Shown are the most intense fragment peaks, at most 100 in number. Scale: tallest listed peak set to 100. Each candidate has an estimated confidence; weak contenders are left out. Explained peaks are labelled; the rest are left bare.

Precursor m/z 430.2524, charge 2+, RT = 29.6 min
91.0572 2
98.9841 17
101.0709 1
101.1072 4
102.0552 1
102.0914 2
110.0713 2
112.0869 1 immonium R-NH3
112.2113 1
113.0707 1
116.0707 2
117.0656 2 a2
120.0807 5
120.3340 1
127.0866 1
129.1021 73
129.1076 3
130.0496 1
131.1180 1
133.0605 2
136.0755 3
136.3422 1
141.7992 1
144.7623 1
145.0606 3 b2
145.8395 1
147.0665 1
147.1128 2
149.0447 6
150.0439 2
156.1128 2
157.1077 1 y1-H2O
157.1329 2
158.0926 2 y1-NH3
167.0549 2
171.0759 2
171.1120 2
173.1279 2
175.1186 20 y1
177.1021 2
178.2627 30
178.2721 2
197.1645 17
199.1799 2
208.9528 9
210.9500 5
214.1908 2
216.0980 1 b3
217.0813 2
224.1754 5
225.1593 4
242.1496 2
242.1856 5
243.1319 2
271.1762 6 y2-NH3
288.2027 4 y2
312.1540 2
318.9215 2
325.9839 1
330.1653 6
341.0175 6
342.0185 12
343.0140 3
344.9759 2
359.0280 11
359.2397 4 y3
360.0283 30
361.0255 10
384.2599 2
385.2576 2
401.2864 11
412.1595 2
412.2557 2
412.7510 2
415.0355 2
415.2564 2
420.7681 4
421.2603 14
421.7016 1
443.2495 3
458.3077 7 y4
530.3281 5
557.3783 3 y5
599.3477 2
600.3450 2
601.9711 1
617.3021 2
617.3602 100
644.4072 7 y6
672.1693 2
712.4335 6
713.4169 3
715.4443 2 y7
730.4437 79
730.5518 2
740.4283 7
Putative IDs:
  SGASVVAIR: strong
Mods: none | Chemical formula: C36H66N12O12 | Monoisotopic mass: 858.4923 Da | Bond coverage: 7 of 8 | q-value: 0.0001 | Order not shown by the fragments: S1-G2

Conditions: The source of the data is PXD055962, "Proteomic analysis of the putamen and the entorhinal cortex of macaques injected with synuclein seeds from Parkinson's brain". Recorded for this sample: organism: Papio (baboon). The proteins underwent trypsin digestion. For these measurements the instrument was Orbitrap Fusion Lumos and fragmentation was done by HCD.